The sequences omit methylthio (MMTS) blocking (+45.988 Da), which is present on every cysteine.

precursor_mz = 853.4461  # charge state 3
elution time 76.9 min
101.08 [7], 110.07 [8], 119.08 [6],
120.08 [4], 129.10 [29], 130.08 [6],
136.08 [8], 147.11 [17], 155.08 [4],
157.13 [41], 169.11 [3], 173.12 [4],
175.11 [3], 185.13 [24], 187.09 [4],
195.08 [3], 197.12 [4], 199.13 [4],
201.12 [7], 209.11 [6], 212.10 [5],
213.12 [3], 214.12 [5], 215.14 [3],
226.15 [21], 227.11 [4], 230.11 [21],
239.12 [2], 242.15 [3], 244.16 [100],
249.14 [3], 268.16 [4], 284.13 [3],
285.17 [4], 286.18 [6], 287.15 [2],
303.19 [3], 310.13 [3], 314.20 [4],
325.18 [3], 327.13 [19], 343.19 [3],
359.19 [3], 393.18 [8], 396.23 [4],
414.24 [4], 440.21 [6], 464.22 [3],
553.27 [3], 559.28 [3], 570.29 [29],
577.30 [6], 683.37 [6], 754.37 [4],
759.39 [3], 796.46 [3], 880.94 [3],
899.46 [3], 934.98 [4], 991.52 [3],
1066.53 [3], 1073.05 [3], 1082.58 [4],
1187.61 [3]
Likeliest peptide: AITQYIAHTYADKGTQLLPNDPK, 99%
Bond coverage: 13 of 22; Measured neutral mass: 2557.316 Da
Interpreted peaks: imm(H) at 110.07 | y1-18 at 129.10 | imm(Y) at 136.08 | y1 at 147.11 | a2 at 157.13 | b2 at 185.13 | internal-PN at 212.10 | internal-IT at 215.14 | internal-TQ at 230.11 | y2 at 244.16 | b3-18 at 268.16 | b3 at 286.18 | internal-PND at 327.13 | y3 at 359.19 | internal-TQY at 393.18 | b4-18 at 396.23 | b4 at 414.24 | internal-LPND at 440.21 | b5-18 at 559.28 | y5 at 570.29 | b5 at 577.30 | y6 at 683.37 | y7 at 796.46 | y16^2 at 899.46 | y17^2 at 934.98 | y18^2 at 991.52 | y19^2 at 1073.05 | y10 at 1082.58 | y21^2 at 1187.61

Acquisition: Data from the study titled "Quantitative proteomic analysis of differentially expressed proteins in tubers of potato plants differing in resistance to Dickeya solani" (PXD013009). Material from Solanum tuberosum was analysed. Conditions of this sample: material: tuber tissue. Proteins were proteolysed with trypsin. Source instrument: Q Exactive.